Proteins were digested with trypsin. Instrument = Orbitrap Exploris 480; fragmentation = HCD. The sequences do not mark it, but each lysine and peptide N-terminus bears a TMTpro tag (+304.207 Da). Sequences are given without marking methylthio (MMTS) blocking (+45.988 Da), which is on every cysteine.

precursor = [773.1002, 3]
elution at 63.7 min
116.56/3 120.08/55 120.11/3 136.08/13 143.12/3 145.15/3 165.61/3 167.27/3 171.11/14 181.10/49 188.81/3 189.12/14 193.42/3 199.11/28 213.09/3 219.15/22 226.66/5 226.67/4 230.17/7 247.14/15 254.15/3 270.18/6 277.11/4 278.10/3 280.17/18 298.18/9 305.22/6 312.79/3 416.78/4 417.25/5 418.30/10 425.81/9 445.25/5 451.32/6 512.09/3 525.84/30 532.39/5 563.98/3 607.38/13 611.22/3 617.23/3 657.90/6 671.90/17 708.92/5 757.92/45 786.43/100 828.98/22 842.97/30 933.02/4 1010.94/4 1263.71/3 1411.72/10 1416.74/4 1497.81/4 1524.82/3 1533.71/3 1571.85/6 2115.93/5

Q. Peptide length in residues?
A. The peptide has 16 residues.

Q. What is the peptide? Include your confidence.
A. IKAEYEGDGIPTVFVA (99%)

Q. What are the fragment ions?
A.
120.08  imm F
136.08  imm Y
171.11  y2-H2O
181.10  internal PT-H2O
189.12  y2
199.11  internal PT
219.15  internal VF-CO
247.14  internal VF
280.17  internal PTV-H2O
298.18  internal PTV
305.22  intact tag
417.25  y4-H2O
418.30  b1
425.81  b2++
445.25  internal PTVF
525.84  b4++
607.38  b5++
671.90  b6++
757.92  b8++
786.43  b9++
842.97  b10++
933.02  b12-H2O++
1497.81  b8-NH3
1571.85  b9